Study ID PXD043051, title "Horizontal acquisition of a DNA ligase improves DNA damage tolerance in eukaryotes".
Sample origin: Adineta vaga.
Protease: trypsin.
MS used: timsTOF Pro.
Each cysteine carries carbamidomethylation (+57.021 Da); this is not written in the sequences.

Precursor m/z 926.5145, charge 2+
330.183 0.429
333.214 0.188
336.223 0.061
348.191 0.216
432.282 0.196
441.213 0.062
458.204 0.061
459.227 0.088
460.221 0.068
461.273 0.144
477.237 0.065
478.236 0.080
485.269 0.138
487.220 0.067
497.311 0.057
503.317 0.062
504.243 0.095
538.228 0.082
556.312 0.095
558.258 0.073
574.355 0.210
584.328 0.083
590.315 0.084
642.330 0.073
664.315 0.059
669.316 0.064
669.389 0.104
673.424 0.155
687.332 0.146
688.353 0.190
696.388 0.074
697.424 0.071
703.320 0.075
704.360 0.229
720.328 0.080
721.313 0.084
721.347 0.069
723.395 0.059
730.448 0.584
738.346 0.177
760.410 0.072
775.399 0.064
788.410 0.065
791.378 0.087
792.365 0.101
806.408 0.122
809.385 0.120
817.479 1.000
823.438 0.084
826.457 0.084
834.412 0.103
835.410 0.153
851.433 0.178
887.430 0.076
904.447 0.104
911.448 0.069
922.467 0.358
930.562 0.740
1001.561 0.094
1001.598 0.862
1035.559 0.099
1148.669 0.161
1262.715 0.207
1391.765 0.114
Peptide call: LSFIENFALSGVAAVVSK
Estimated confidence: 0.65
Lower-ranked matches: LSFLENFALSGVAAVVSK 0.30
Annotation (first sequence): 333.214 y(3), 432.282 y(4), 503.317 y(5), 574.355 y(6), 673.424 y(7), 730.448 y(8), 817.479 y(9), 930.562 y(10), 1001.598 y(11), 1148.669 y(12), 1262.715 y(13), 1391.765 y(14), 696.388 y(14)++, 826.457 y(16)++, 348.191 b(3), 461.273 b(4), 590.315 b(5), 704.360 b(6), 851.433 b(7), 922.467 b(8), 1035.559 b(9), 330.183 b(3)-H2O, 687.332 b(6)-NH3, 834.412 b(7)-NH3, 904.447 b(8)-H2O, 823.438 a(7), 477.237 int SFIE, 504.243 int FIEN